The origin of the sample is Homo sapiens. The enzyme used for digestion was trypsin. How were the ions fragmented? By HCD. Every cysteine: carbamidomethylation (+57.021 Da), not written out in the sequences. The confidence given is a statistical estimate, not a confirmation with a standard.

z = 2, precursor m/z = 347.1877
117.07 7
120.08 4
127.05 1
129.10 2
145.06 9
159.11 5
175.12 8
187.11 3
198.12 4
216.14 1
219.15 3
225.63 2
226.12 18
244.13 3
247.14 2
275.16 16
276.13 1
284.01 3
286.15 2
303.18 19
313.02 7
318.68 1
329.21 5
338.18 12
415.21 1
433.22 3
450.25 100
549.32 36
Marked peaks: 175.12 [y1+], 303.18 [y2+], 450.25 [y3+], 549.32 [y4+], 275.16 [y4++], 318.68 [y5++], 145.06 [b2+], 244.13 [b3+], 286.15 [y2-NH3+], 433.22 [y3-NH3+], 127.05 [b2-H2O+], 226.12 [b3-H2O+], 117.07 [a2+], 216.14 [a3+], 338.18 [p-H2O++], 159.11 [internal SV-CO], 187.11 [internal SV], 219.15 [internal VF-CO], 247.14 [internal VF], 276.13 [internal FQ], 120.08 [imm(F)]
Best match: GSVFQR (prob. 99%)
Chemical formula: C30H48N10O9
Intensity explained: 91%
From protein: Rap1 GTPase-GDP dissociation stimulator 1 (RAP1GDS1, P52306)
Location: 315-320
Protein's organism: Homo sapiens